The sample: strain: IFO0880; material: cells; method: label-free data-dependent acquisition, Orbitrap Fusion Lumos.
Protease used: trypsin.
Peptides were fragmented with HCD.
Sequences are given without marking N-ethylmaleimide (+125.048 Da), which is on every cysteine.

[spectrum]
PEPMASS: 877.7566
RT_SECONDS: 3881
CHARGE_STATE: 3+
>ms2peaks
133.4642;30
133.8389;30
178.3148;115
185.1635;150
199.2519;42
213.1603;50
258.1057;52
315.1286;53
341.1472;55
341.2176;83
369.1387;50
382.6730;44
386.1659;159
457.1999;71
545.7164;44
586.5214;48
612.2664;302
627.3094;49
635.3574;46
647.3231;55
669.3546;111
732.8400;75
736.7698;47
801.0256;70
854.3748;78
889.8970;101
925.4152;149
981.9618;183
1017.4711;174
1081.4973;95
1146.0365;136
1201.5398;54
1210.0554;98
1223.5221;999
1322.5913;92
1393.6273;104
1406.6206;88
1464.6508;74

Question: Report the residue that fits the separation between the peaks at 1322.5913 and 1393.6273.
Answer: Spacing 71.0360 -> alanine (A), residue mass 71.0371.

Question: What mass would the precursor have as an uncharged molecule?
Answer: Taking the proton mass 1.00728 off the m/z and then multiplying by 3 gives 2630.248 Da.

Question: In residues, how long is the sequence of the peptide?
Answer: It contains 25 residues.

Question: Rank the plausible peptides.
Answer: LVQEQALAAGADAAVPCNHWAEGGK (confidence 99%)

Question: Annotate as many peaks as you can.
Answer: y6 (647.32); y10 (1223.52); y10++ (612.27); y11 (1322.59); y12 (1393.63); y13 (1464.65); y13++ (732.84); y16++ (854.37); y17++ (889.90); y18++ (925.42); y19++ (981.96); y20++ (1017.47); y21++ (1081.50); y22++ (1146.04); y23++ (1210.06); b2 (213.16); b3 (341.22); b6 (669.35); y23-NH3++ (1201.54); a2 (185.16); int(QE) (258.11); int(AGAD) (315.13); int(QEQ) (386.17); int(QEQA) (457.20)

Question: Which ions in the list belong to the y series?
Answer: y6, y10, y11, y12, y13, y16, y17, y18, y19, y20, y21, y22 and y23.